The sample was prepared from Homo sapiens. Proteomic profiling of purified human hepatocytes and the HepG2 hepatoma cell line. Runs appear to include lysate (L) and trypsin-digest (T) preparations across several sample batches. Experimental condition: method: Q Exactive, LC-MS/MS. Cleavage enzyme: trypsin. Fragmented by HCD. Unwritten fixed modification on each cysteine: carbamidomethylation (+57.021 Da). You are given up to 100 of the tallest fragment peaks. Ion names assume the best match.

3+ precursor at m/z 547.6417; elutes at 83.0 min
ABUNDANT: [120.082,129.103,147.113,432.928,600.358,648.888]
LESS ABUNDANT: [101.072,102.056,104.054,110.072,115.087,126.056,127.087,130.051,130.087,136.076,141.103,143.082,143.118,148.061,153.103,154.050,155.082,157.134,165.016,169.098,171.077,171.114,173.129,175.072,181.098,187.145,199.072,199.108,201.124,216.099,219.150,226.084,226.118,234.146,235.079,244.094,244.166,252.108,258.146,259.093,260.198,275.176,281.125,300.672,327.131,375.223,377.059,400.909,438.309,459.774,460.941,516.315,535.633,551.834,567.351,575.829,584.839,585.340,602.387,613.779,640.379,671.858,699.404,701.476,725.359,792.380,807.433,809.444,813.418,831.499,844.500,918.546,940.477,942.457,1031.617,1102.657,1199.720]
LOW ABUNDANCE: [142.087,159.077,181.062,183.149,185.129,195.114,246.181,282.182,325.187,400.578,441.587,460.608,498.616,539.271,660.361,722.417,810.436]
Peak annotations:
mz,ion
102.056,a_1+
129.103,y_1-H2O+
130.087,y_1-NH3+
141.103,int. PA-CO
147.113,y_1+
157.134,int. AL-CO
159.077,int. GT
169.098,int. PA
171.114,int. TP-CO
181.098,int. TP-H2O
185.129,int. AL
195.114,int. PP
199.108,int. TP
201.124,y_4-NH3++
216.099,a_2+
226.084,b_2-H2O+
234.146,y_2+
244.094,b_2+
258.146,int. LSG
282.182,int. PAL
327.131,b_3-H2O+
432.928,y_13+++
459.774,y_9++
516.315,y_10++
551.834,y_11++
600.358,y_12++
640.379,y_13-NH3++
648.888,y_13++
660.361,b_13-NH3++
699.404,y_14++
792.380,b_8-H2O+
831.499,y_8+
918.546,y_9+
1031.617,y_10+
1102.657,y_11+
1199.720,y_12+
Candidates:
1) ENTPPALSGTRVLASK | 99%
PTMs: none | Calculated monoisotopic mass: 1639.8893 Da | Precursor error: +8.5 ppm | Protein match: Ribonucleoside-diphosphate reductase subunit M2 (RRM2, P31350) | Location: 31-46 | Precursor neutral mass: 1639.903 Da | Residues whose order the peaks leave open: E1-N2, G9-A14